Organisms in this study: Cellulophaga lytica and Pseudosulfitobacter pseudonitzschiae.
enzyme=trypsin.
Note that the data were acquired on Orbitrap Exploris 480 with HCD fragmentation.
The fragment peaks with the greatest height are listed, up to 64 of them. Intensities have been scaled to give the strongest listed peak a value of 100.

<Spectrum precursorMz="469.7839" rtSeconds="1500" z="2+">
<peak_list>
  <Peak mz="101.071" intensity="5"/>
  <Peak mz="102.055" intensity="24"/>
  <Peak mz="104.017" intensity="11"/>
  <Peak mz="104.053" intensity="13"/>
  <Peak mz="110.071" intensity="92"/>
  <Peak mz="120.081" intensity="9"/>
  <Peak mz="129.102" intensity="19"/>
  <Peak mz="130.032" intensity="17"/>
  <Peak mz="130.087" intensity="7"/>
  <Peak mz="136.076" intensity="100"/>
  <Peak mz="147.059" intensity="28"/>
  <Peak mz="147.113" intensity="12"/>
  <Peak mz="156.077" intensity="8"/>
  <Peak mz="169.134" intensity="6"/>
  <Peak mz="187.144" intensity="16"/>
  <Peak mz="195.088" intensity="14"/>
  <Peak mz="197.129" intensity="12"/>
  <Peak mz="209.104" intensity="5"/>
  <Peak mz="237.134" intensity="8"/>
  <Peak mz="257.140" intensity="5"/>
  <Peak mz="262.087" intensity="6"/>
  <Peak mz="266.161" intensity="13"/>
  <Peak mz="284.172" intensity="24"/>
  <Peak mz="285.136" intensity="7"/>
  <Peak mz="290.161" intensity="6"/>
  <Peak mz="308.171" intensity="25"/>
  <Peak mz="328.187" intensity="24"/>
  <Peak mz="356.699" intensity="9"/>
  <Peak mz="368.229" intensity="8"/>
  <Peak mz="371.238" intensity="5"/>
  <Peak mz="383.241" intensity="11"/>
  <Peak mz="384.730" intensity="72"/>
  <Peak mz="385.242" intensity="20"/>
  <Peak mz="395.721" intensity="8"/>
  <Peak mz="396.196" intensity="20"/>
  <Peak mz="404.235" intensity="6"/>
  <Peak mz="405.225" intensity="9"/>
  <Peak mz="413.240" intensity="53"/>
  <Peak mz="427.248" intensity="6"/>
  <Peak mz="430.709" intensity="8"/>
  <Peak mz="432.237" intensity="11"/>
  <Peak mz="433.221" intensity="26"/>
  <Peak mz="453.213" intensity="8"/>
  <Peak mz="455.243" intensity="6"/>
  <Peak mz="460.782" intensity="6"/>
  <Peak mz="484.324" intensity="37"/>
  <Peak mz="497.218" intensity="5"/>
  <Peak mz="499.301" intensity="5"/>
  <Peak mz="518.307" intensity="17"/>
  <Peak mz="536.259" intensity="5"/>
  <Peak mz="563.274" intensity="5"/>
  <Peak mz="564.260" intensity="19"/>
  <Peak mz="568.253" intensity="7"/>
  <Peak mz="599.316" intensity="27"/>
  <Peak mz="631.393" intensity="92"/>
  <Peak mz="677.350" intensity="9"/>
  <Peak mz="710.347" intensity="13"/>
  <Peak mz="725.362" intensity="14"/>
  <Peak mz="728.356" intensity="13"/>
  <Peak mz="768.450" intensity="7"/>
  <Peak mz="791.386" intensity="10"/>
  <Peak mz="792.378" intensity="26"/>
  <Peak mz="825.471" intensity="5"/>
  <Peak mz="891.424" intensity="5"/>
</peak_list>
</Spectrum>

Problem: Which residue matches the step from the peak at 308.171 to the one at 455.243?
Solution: Gap: 147.072 | Match: phenylalanine (F) | Residue mass: 147.068

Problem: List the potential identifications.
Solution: LGHFVPRI, 99%

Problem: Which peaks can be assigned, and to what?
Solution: 110.071 -> immonium H, 120.081 -> immonium F, 290.161 -> b3-H2O, 308.171 -> b3, 368.229 -> y3-NH3, 384.730 -> y6++, 395.721 -> b7-NH3++, 404.235 -> b7++, 413.240 -> y7++, 427.248 -> a4, 455.243 -> b4, 460.782 -> precursor-H2O++, 484.324 -> y4, 631.393 -> y5, 768.450 -> y6, 825.471 -> y7

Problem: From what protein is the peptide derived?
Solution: Lipoprotein (Celly_2993, F0RCS8, Cellulophaga lytica), residues 143 to 150.